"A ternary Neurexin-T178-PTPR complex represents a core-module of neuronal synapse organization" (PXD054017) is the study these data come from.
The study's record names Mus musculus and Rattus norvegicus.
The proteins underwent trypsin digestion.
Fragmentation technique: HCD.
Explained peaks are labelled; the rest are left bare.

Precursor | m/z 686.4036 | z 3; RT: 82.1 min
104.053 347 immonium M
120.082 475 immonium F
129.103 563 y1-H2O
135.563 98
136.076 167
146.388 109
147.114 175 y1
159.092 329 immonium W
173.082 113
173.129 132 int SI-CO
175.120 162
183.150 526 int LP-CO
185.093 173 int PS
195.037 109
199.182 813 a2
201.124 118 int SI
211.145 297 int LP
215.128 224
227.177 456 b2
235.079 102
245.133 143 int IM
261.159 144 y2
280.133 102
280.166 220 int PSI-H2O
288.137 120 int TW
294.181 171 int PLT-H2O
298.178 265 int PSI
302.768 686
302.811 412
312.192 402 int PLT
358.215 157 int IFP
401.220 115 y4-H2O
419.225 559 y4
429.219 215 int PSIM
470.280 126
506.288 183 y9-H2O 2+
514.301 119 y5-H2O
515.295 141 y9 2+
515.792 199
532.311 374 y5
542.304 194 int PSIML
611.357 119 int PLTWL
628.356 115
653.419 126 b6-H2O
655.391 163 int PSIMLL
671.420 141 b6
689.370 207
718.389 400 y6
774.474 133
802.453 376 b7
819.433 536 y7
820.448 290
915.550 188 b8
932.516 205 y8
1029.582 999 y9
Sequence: IIFPSIMLLPLTWLSANK - firm, 99%
Formula: C100H161N21O23S
Calculated monoisotopic mass: 2056.1795 Da
Explained intensity: 77%
Cleavages seen: 12 of 17
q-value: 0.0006
Precursor neutral mass: 2056.189 Da
Order taken from the database: F3-I6, S15-A16